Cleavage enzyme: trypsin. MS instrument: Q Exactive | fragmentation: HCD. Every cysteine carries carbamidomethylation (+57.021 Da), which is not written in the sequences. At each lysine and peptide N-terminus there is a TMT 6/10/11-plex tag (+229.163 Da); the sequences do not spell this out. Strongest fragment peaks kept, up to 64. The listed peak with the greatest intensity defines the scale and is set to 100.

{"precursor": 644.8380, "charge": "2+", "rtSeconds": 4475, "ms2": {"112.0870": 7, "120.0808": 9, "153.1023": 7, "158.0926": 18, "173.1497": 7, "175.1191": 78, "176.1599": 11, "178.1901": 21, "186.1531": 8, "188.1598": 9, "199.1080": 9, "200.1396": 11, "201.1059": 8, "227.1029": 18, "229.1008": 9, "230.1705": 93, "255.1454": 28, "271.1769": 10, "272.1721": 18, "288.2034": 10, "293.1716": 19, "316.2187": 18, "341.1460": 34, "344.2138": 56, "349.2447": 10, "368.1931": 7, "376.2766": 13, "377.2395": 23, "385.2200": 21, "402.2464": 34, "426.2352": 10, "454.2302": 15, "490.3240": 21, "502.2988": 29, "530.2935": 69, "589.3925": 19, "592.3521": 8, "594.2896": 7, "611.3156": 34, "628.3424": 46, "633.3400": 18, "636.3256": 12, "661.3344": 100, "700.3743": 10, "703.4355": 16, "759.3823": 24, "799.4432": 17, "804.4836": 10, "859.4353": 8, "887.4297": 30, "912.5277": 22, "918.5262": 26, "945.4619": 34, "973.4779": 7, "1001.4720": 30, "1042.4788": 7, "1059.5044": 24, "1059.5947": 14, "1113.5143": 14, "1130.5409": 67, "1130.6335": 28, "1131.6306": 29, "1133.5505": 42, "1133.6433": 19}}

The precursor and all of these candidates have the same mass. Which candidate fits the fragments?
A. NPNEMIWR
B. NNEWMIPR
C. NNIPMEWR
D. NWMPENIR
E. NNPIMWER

D

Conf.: near certain
Assigned peaks:
112.09	imm(R-NH3)
158.09	y1-NH3
175.12	y1
199.11	int PE-CO
201.11	int MP-CO
227.10	int PE
229.10	int MP
230.17	whole tag
271.18	y2-NH3
288.20	y2
316.22	a1
341.15	int PEN
344.21	b1
385.22	y3-NH3
402.25	y3
454.23	int PENI
502.30	a2
530.29	b2
611.32	y5-NH3
628.34	y5
633.34	a3
636.33	parent-NH3 2+
661.33	b3
759.38	y6
859.44	a5
887.43	b5
945.46	y7
973.48	a6
1001.47	b6